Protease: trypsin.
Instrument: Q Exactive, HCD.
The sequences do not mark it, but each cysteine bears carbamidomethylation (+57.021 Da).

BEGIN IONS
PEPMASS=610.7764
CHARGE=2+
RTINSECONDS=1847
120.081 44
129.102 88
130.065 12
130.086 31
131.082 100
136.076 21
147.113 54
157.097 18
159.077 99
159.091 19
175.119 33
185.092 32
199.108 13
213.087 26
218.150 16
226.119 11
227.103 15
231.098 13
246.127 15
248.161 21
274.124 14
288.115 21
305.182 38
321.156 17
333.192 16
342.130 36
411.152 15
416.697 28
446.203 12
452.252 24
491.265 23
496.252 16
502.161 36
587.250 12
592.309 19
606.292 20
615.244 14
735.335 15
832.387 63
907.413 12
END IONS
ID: SAETPEDCIAK (99%)
Molecular formula: C49H81N13O21S
Monoisotopic mass: 1219.5391 Da
Matched intensity: 63%
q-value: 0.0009
Measured neutral mass: 1219.538 Da
Matched peaks: y1 (147.113); y2 (218.150); y4 (491.265); y5 (606.292); y6 (735.335); y7 (832.387); y7++ (416.697); b2 (159.077); y1-H2O (129.102); y1-NH3 (130.086); a2 (131.082); internal-TP (199.108); internal-ET-H2O (213.087); internal-PE (227.103); internal-ET (231.098); internal-CI-CO (246.127); internal-CI (274.124); internal-PED (342.130); internal-PEDC (502.161); internal-PEDCI (615.244)